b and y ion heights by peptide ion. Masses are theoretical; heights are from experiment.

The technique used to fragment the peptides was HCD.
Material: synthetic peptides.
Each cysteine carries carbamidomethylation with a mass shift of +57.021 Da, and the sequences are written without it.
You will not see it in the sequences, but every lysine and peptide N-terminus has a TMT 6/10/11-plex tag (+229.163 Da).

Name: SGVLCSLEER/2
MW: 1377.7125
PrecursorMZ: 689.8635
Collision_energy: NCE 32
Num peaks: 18
175.119 70 y1
304.162 100 y2
317.202 21 b1
374.224 12 b2
433.204 3 y3
473.292 34 b3
546.288 3 y4
586.376 31 b4
633.320 13 y5
746.407 19 b5
793.351 15 y6
833.439 39 b6
906.435 25 y7
946.523 30 b7
1005.503 6 y8
1062.525 29 y9
1075.566 74 b8
1204.608 34 b9

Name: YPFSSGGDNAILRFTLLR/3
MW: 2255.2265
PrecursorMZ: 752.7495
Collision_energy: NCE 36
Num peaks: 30
175.119 67 y1
288.203 4 y2
393.234 91 b1
401.287 3 y3
459.798 3 y7²⁺
490.286 3 b2
502.335 6 y4
516.340 1 y8²⁺
551.858 3 y9²⁺
608.880 78 y10²⁺
637.355 14 b3
649.403 14 y5
666.393 1 y11²⁺
694.904 1 y12²⁺
723.415 4 y13²⁺
724.387 13 b4
766.931 6 y14²⁺
804.423 3 b13²⁺
810.447 12 y15²⁺
868.440 3 b6
883.981 10 y16²⁺
925.462 6 b7
928.481 7 b15²⁺
932.507 100 y17²⁺
985.023 10 b16²⁺
1040.489 29 b8
1154.532 4 b9
1216.752 3 y10
1225.569 7 b10
1338.653 1 b11

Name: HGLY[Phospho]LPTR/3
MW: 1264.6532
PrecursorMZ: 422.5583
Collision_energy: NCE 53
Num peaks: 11
175.119 72 y1
184.118 100 b1²⁺
187.113 2 y3²⁺
212.629 6 b2²⁺
276.167 19 y2
367.229 49 b1
373.219 37 y3
424.251 73 b2
486.303 6 y4
537.335 12 b3
729.333 1 y5

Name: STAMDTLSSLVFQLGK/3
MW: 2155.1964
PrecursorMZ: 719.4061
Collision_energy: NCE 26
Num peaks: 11
376.276 33 y1
411.258 6 y5²⁺
433.297 100 y2
546.381 42 y3
674.440 10 y4
821.508 39 y5
836.402 8 b6
920.577 10 y6
1123.550 7 b9
1236.634 9 b10
1335.703 12 b11

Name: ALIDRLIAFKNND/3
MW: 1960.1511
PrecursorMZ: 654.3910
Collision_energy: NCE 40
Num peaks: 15
301.207 73 b1
399.755 62 b5²⁺
414.291 88 b2
527.375 69 b3
548.358 32 b8²⁺
642.402 100 b4
660.385 83 y9²⁺
719.389 30 y4
830.983 23 y12²⁺
866.457 46 y5
937.494 76 y6
1050.578 22 y7
1095.709 25 b8
1163.662 28 y8
1242.777 21 b9

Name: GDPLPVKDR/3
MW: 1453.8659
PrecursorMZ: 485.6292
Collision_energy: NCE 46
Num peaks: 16
175.119 53 y1
287.192 15 b1
290.146 3 y2
402.219 100 b2
422.266 14 y5²⁺
478.808 3 y6²⁺
499.271 20 b3
527.335 6 y7²⁺
612.355 14 b4
647.404 3 y3
709.408 1 b5
746.472 3 y4
808.477 2 b6
843.525 18 y5
956.609 2 y6
1053.662 1 y7

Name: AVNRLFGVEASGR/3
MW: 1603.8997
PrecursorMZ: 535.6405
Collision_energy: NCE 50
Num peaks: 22
175.119 70 y1
232.140 16 y2
301.207 100 b1
319.172 16 y3
335.714 17 b4²⁺
390.210 52 y4
392.256 3 b5²⁺
400.276 69 b2
465.790 4 b6²⁺
494.301 22 b7²⁺
514.319 37 b3
519.252 22 y5
543.835 9 b8²⁺
546.301 2 y10²⁺
608.356 11 b9²⁺
618.321 9 y6
675.342 39 y7
687.391 5 b11²⁺
822.410 31 y8
935.495 14 y9
987.594 4 b7
1086.662 1 b8

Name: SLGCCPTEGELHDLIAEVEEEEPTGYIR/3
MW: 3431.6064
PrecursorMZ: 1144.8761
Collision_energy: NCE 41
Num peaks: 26
175.119 44 y1
288.203 7 y2
317.202 27 b1
430.286 27 b2
451.266 10 y3
487.308 22 b3
508.288 12 y4
647.338 46 b4
706.388 72 y6
785.863 8 b12²⁺
807.369 100 b5
835.431 20 y7
843.377 74 b13²⁺
899.919 8 b14²⁺
964.473 11 y8
1005.469 16 b7
1093.516 15 y9
1134.512 18 b8
1191.534 13 b9
1222.559 9 y10
1320.576 37 b10
1321.627 29 y11
1433.660 18 b11
1450.670 8 y12
1521.707 16 y13
1634.791 6 y14

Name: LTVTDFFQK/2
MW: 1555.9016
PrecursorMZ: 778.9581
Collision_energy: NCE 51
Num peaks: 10
343.254 100 b1
376.276 28 y1
444.302 70 b2
504.334 11 y2
543.370 15 b3
644.418 7 b4
651.403 5 y3
759.445 35 b5
798.471 2 y4
906.513 2 b6

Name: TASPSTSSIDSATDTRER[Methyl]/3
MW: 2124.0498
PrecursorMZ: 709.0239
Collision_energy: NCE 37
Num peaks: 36
189.135 38 y1
237.643 2 y3²⁺
288.167 81 y4²⁺
318.177 5 y2
331.218 12 b1
345.680 4 y5²⁺
396.204 3 y6²⁺
402.255 15 b2
431.723 5 y7²⁺
475.239 100 y8²⁺
489.287 40 b3
532.752 6 y9²⁺
575.326 14 y4
589.294 4 y10²⁺
632.810 7 y11²⁺
673.372 17 b5
676.326 4 y12²⁺
690.353 5 y5
726.850 4 y13²⁺
774.419 16 b6
791.401 5 y6
818.892 17 y15²⁺
861.452 7 b7
862.408 13 y16²⁺
897.927 10 y17²⁺
904.447 6 b16²⁺
948.484 24 b8
949.470 20 y8
968.969 6 b17²⁺
1061.568 3 b9
1064.497 5 y9
1176.595 18 b10
1177.581 9 y10
1263.627 2 b11
1264.613 2 y11
1550.738 7 b14

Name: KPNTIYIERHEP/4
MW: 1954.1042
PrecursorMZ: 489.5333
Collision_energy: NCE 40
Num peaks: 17
116.071 45 y1
294.218 40 b1²⁺
399.766 65 b3²⁺
450.289 100 b4²⁺
506.831 40 b5²⁺
525.320 21 b9³⁺
538.273 6 y4
571.007 5 b10³⁺
587.428 11 b1
588.363 23 b6²⁺
614.021 3 b11³⁺
644.905 4 b7²⁺
667.316 15 y5
709.426 9 b8²⁺
780.400 20 y6
787.477 4 b9²⁺
943.463 21 y7